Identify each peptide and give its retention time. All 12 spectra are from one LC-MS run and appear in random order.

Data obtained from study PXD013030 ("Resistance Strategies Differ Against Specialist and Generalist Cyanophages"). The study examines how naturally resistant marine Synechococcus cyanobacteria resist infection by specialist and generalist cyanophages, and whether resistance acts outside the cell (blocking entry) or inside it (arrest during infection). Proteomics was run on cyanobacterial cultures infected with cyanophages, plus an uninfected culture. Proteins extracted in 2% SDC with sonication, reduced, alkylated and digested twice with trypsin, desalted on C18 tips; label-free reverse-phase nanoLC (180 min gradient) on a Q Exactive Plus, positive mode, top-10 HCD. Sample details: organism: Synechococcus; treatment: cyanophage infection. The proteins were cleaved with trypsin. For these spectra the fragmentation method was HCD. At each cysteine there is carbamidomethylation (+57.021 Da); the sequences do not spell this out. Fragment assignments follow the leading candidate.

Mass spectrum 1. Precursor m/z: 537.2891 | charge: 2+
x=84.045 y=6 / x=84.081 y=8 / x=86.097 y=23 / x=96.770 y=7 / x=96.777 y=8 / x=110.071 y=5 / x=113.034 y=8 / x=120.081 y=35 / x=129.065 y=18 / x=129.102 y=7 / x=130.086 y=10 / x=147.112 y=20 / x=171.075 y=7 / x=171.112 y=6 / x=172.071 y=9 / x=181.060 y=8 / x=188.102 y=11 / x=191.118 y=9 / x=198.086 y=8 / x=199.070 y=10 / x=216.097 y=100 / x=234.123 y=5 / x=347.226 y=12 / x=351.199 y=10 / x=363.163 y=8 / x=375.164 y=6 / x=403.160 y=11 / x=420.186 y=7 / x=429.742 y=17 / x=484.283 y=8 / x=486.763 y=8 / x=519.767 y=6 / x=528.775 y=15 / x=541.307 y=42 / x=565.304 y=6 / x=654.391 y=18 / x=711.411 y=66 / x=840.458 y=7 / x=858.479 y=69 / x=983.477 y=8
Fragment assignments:
y1	147.112
y3	347.226
y4	484.283
y5	541.307
y6	654.391
y7	711.411
y8	858.479
y8(2+)	429.742
y9(2+)	486.763
b2	216.097
b3	363.163
b4	420.186
y1-18	129.102
y1-17	130.086
b2-18	198.086
b2-17	199.070
b4-17	403.160
a2	188.102
p-17(2+)	528.775
int. GI	171.112
immonium K-17	84.081
immonium L/I	86.097
immonium H	110.071
immonium F	120.081
Best match: TNFGIGHSIK
Assignment confidence: almost certain, 99%
Eluted at 95.6 min

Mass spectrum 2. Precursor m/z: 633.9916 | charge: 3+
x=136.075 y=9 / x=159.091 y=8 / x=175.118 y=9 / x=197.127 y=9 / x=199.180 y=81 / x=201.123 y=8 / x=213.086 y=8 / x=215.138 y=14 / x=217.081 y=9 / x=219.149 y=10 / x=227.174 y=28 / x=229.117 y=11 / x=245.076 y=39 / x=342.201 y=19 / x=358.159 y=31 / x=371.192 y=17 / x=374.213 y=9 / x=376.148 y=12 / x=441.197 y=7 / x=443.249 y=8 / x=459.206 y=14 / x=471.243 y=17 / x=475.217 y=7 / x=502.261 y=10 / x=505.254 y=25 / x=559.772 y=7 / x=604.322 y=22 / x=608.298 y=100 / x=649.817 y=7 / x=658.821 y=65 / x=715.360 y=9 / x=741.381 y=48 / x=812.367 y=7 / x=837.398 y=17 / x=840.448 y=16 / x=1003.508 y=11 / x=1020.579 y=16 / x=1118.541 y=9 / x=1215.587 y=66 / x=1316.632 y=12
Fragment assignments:
y1	175.118
y4	374.213
y5	505.254
y6	604.322
y7	741.381
y7(2+)	371.192
y8	840.448
y9	1003.508
y9(2+)	502.261
y10	1118.541
y10(2+)	559.772
y11	1215.587
y11(2+)	608.298
y12	1316.632
y12(2+)	658.821
y13(2+)	715.360
y15(2+)	837.398
b2	227.174
b3	342.201
b4	471.243
y12-18(2+)	649.817
a2	199.180
a4	443.249
int. IT-18	197.127
int. LD-28	201.123
int. PD	213.086
int. IT	215.138
int. DE-28	217.081
int. LD	229.117
int. DE	245.076
int. LDE	358.159
int. PDY	376.148
int. DEIT	459.206
int. PDYV	475.217
immonium Y	136.075
Best match: LLDEITPDYVHVMAAGR
Assignment confidence: almost certain, 99%
Eluted at 179.4 min

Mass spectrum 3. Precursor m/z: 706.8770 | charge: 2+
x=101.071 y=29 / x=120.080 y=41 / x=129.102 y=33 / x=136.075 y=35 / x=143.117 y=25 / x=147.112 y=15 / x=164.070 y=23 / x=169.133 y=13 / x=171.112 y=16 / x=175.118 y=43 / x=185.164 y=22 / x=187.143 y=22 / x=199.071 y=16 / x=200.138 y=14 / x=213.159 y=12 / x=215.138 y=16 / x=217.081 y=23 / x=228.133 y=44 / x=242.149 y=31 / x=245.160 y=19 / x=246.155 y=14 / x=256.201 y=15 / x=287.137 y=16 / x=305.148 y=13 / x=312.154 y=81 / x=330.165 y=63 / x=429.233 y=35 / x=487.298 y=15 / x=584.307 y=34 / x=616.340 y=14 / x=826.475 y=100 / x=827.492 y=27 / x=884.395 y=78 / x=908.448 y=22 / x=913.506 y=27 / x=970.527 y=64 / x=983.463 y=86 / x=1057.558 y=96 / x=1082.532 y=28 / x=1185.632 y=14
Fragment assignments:
y1	175.118
y2	246.155
y4	487.298
y5	616.340
y7	826.475
y8	913.506
y9	970.527
y10	1057.558
b3	228.133
y11-18(2+)	584.307
b10-18	908.448
a3	200.138
immonium Q	101.071
Best match: GGLQSGSPLEQLAR
Assignment confidence: almost certain, 99%
Eluted at 151.6 min

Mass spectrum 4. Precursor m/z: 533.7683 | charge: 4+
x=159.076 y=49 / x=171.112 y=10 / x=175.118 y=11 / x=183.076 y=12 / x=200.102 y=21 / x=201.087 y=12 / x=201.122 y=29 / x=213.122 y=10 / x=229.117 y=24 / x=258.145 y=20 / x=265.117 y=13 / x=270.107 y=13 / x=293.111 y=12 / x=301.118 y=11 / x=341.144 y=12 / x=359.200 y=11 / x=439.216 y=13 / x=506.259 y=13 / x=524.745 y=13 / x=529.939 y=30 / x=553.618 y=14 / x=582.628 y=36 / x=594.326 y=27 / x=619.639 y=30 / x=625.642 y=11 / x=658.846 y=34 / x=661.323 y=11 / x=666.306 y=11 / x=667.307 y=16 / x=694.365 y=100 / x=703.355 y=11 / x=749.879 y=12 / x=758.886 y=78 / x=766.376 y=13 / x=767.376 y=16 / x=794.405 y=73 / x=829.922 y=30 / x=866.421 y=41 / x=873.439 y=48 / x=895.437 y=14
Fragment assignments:
y1	175.118
y3	359.200
y11(2+)	594.326
y12(2+)	658.846
y13(2+)	694.365
y14(2+)	758.886
y14(3+)	506.259
y15(2+)	794.405
y15(3+)	529.939
y16(2+)	829.922
y16(3+)	553.618
y17(2+)	873.439
y17(3+)	582.628
y18(3+)	625.642
b2	159.076
b3	258.145
y14-18(2+)	749.879
int. AV	171.112
int. AE-18	183.076
int. AE	201.087
int. VE-28	201.122
int. VE	229.117
Best match: SAVESAAEAETRPSTSAKPSR
Assignment confidence: almost certain, 99%
Eluted at 79.8 min

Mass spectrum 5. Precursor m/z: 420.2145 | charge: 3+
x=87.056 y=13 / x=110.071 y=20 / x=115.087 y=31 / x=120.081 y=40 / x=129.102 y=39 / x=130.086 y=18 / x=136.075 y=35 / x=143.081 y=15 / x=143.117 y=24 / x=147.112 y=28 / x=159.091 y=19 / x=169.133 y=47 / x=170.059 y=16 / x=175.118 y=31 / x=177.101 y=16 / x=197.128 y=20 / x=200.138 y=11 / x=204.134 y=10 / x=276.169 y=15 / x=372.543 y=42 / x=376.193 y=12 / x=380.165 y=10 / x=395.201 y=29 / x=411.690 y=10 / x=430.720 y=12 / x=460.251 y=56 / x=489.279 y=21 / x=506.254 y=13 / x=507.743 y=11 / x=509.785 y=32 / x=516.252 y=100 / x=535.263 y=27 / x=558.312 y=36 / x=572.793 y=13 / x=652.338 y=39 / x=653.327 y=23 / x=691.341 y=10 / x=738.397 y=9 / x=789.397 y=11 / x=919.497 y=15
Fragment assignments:
y1	175.118
y3	376.193
y4	489.279
y5	652.338
y6	789.397
y6(2+)	395.201
y7(2+)	430.720
y9(2+)	516.252
y10(2+)	572.793
y9-17(2+)	507.743
a2	87.056
a3	200.138
int. GNAH	380.165
immonium H	110.071
immonium Y	136.075
Best match: GGLGNAHYLSNR
Assignment confidence: almost certain, 99%
Eluted at 87.4 min

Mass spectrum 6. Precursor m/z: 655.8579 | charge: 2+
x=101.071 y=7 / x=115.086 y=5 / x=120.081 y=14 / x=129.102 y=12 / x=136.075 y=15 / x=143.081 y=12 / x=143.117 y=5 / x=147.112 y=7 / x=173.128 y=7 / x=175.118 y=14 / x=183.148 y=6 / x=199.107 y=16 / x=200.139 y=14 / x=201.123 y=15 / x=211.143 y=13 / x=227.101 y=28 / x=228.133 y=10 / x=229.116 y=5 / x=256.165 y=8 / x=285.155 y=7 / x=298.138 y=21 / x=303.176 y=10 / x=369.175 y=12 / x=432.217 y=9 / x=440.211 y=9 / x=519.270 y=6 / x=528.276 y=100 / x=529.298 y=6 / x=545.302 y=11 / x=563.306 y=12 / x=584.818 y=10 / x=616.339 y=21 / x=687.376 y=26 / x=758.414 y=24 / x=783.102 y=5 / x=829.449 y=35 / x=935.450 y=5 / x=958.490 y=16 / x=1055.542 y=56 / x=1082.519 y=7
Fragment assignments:
y1	175.118
y2	303.176
y3	432.217
y4	545.302
y5	616.339
y6	687.376
y7	758.414
y8	829.449
y9	958.490
y10	1055.542
y10(2+)	528.276
y11(2+)	584.818
b2	143.081
b3	256.165
y10-18(2+)	519.270
a2	115.086
int. LP-28	183.148
int. PE-28	199.107
int. LP	211.143
int. PE	227.101
int. AAAA	285.155
int. PEA	298.138
int. PEAA	369.175
int. PEAAA	440.211
immonium Q	101.071
Best match: AALPEAAAALEQR
Assignment confidence: almost certain, 99%
Eluted at 146.8 min

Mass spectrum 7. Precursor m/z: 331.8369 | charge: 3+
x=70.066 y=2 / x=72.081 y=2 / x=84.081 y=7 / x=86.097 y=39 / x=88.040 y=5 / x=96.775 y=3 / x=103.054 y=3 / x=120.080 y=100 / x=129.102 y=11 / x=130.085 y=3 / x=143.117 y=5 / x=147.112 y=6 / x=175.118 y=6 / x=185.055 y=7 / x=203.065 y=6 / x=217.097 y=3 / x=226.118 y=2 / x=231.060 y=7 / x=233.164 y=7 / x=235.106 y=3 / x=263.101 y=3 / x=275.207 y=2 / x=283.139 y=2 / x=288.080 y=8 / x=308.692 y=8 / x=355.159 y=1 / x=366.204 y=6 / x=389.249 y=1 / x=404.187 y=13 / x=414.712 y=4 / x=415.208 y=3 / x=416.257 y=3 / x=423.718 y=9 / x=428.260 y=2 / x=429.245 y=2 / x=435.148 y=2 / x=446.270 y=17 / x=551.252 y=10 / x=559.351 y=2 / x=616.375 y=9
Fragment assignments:
y1	147.112
y2	275.207
y3	389.249
y4	446.270
y5	559.351
y6	616.375
y6(2+)	308.692
y7(2+)	366.204
y8(2+)	423.718
b2	263.101
b4	435.148
y1-18	129.102
y1-17	130.085
y4-18	428.260
y4-17	429.245
y8-18(2+)	414.712
y8-17(2+)	415.208
a2	235.106
int. DD-28	203.065
int. DD	231.060
int. DDG	288.080
immonium K-17	84.081
immonium L/I	86.097
immonium D	88.040
immonium F	120.080
Best match: FDDGLGNKK
Assignment confidence: almost certain, 99%
Eluted at 66.5 min

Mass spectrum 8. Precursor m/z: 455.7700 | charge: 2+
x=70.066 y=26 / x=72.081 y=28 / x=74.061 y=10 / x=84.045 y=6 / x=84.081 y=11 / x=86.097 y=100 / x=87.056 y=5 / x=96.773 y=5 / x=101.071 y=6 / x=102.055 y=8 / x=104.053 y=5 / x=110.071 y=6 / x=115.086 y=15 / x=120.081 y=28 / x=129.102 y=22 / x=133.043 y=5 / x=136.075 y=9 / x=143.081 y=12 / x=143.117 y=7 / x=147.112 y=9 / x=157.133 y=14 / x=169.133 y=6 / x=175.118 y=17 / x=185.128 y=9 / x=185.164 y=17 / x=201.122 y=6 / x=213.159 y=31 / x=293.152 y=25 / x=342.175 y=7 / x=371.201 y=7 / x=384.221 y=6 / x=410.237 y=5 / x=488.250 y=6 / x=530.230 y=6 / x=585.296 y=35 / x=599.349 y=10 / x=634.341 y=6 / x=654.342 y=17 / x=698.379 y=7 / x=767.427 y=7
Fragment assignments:
y1	175.118
y5	585.296
y5(2+)	293.152
y6	698.379
b2	213.159
a2	185.164
immonium P	70.066
immonium V	72.081
immonium E-18	84.045
immonium L/I	86.097
immonium E	102.055
Best match: VLIPPSER
Assignment confidence: highly likely, 95%
Eluted at 95.2 min

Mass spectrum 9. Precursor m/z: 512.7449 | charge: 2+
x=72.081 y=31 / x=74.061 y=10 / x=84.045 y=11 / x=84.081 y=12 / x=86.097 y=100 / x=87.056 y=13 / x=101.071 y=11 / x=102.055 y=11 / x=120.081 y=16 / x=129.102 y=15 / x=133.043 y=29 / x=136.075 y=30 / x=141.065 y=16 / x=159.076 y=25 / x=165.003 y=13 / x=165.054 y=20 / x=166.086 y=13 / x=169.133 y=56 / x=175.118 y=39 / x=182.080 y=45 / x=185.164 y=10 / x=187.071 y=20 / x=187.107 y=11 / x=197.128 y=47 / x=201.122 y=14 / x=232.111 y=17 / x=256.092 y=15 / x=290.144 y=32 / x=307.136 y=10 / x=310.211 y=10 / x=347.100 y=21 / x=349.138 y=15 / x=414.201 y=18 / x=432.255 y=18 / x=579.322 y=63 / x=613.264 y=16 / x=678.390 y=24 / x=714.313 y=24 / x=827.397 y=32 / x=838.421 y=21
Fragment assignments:
y1	175.118
y4	432.255
y5	579.322
y6	678.390
y7	838.421
b2	187.071
b3	347.100
a2	159.076
immonium V	72.081
immonium E-18	84.045
immonium E	102.055
immonium F	120.081
immonium C(cam)	133.043
Best match: GECVFASVR
Assignment confidence: almost certain, 99%
Eluted at 114.5 min

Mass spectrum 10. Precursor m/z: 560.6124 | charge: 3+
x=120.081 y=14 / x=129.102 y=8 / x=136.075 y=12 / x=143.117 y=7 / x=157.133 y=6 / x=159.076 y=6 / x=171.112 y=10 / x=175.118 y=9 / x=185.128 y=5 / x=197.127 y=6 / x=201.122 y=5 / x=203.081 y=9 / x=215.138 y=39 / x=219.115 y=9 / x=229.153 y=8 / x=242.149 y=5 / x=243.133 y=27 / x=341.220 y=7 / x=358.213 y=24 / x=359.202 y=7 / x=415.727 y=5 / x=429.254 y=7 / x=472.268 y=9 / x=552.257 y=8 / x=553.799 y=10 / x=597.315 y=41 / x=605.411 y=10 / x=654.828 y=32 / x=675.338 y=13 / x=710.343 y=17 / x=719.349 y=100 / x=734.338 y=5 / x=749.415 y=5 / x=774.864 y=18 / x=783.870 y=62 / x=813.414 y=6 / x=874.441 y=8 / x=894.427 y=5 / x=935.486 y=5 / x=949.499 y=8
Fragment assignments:
y1	175.118
y3	359.202
y6(2+)	358.213
y7(2+)	415.727
y8(2+)	472.268
y9(2+)	553.799
y10(2+)	597.315
y11(2+)	654.828
y12(2+)	719.349
y13(2+)	783.870
b2	243.133
y7-17	813.414
y12-18(2+)	710.343
y13-18(2+)	774.864
a2	215.138
int. SL	201.122
immonium Y	136.075
Best match: IEEDSYLDSLRPSR
Assignment confidence: almost certain, 99%
Eluted at 142.5 min

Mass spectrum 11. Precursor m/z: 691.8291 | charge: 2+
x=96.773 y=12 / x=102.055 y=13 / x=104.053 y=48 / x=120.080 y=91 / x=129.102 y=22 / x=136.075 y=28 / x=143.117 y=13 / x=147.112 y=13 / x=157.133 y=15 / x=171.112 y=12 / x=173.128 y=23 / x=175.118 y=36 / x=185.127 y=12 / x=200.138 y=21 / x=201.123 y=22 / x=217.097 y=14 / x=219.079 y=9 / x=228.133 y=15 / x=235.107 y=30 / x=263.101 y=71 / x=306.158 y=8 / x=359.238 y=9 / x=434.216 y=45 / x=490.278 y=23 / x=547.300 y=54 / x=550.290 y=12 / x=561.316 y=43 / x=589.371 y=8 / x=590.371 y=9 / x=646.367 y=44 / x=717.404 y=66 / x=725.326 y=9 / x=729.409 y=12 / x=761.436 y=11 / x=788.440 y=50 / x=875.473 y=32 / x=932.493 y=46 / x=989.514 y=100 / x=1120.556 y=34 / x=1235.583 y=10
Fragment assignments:
y1	175.118
y2	306.158
y4	434.216
y5	547.300
y6	646.367
y7	717.404
y8	788.440
y9	875.473
y10	932.493
y11	989.514
y12	1120.556
y13	1235.583
b2	263.101
a2	235.107
int. AV-28	143.117
int. AV	171.112
immonium M	104.053
immonium F	120.080
Best match: FDMGGSAAVLGAMR
Assignment confidence: almost certain, 99%
Eluted at 177.0 min

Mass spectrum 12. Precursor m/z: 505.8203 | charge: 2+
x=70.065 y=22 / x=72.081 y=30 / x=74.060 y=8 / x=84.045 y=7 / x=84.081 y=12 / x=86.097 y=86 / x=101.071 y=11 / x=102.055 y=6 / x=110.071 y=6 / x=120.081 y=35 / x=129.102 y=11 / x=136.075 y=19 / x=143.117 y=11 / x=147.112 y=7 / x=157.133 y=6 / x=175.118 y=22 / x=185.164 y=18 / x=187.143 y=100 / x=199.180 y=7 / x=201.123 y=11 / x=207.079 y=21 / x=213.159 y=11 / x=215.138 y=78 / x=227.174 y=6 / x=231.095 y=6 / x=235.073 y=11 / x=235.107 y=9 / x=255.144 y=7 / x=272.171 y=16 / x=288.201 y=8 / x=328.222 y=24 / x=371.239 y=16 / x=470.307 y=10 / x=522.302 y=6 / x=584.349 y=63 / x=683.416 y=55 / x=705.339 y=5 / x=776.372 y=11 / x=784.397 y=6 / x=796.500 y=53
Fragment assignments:
y1	175.118
y2	272.171
y3	371.239
y4	470.307
y5	584.349
y6	683.416
y7	796.500
b2	215.138
b3	328.222
y2-17	255.144
a1	74.060
a2	187.143
int. LV-28	185.164
int. LL-28	199.180
int. LV	213.159
int. LL	227.174
immonium P	70.065
immonium V	72.081
immonium L/I	86.097
Best match: TLLVNVVPR
Assignment confidence: almost certain, 99%
Eluted at 149.7 min